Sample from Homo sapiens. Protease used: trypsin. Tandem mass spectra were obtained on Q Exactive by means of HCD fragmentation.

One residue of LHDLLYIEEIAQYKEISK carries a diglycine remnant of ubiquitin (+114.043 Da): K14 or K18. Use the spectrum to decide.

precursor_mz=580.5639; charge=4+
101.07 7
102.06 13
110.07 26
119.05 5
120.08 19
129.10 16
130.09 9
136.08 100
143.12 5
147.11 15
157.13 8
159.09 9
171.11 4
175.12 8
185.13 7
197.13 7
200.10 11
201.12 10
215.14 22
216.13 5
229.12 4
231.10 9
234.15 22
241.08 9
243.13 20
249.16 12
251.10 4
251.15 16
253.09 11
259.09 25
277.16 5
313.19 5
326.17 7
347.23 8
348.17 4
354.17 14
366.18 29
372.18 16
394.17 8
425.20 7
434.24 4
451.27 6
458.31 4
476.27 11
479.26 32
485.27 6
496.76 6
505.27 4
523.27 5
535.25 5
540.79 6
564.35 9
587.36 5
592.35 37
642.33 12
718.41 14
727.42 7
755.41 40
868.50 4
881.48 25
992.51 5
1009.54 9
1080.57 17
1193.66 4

The evidence from y1 at 147.11, y2 at 234.15 and y4 at 476.27 fits K14 and not K18. The modified residue is K14: LHDLLYIEEIAQYK[+114.0429]EISK.

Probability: 0.99
Peak assignments:
147.11,y1 +K
234.15,y2 +S
347.23,y3 +I
476.27,y4 +E
718.41,y5 +K[+114.0429]
881.48,y6 +Y
1009.54,y7 +Q
505.27,y7²⁺
1080.57,y8 +A
540.79,y8²⁺
1193.66,y9 +I
251.15,b2 +LH
366.18,b3 +D
479.26,b4 +L
592.35,b5 +L
755.41,b6 +Y
868.50,b7 +I
129.10,y1-H2O
130.09,y1-NH3
216.13,y2-H2O
992.51,y7-NH3
496.76,y7-NH3²⁺
348.17,b3-H2O
451.27,a4
564.35,a5
727.42,a6
157.13,internal IA-CO
185.13,internal IA
200.10,internal AQ
201.12,internal IS
215.14,internal IE-CO
229.12,internal DL
231.10,internal EE-CO
241.08,internal EE-H2O
243.13,internal IE
249.16,internal LY-CO
253.09,internal HD
259.09,internal EE
277.16,internal LY
313.19,internal IAQ
354.17,internal IEE-H2O
372.18,internal IEE
485.27,internal K[+114.0429]EI
535.25,internal YK[+114.0429]E
101.07,imm Q
102.06,imm E
110.07,imm H
136.08,imm Y